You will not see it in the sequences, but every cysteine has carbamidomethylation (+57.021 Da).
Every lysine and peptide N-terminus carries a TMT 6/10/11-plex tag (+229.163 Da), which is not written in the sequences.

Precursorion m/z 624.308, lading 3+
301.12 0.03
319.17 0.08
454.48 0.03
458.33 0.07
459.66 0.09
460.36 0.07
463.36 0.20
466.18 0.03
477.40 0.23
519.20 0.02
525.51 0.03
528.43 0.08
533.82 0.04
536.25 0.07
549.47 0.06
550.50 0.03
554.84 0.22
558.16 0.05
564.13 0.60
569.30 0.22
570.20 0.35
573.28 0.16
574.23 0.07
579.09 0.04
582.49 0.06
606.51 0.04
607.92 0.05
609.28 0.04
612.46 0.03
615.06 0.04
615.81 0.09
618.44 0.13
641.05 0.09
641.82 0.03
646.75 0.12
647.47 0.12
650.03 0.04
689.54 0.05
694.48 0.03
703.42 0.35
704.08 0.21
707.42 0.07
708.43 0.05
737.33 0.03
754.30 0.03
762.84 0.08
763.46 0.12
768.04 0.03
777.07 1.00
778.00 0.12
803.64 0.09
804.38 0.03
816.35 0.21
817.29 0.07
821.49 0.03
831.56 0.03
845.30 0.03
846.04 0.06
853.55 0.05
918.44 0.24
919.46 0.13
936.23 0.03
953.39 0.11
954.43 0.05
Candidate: LDDQDHPLEIFHY
Chance of being right: 0.99
Modified residues: only the fixed ones; Matched intensity: 55%; Bond coverage: 9 of 12; Termini: one end was not made by the enzyme; Residues whose order the peaks leave open: L1-D2, Q4-D5, L8-E9
Marked peaks: y2 (319.17) | y3 (466.18) | y6 (821.49) | y7 (918.44) | y7++ (459.66) | y8++ (528.43) | y11++ (707.42) | b2 (458.33) | b3 (573.28) | b5 (816.35) | b6 (953.39) | b6++ (477.40) | b9++ (646.75) | b10++ (703.42) | b11++ (777.07) | b12+++ (564.13) | precursor-H2O+++ (618.44) | b3 isotope (574.23) | b5 isotope (817.29) | y7 isotope (919.46) | b6 isotope (954.43)

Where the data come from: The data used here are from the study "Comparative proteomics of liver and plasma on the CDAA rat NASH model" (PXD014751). Species of origin: Rattus norvegicus. Recorded for this sample: strain: Han Wistar (RjHan:WI); time: 12 weeks on diet; diet: CDAA and CSAA animals mixed in one TMT plex. Enzymatic digestion was performed using trypsin. The mass spectrometer used was Orbitrap Fusion Lumos, with CID as the fragmentation method. Fragment m/z values are accurate only to about 0.5.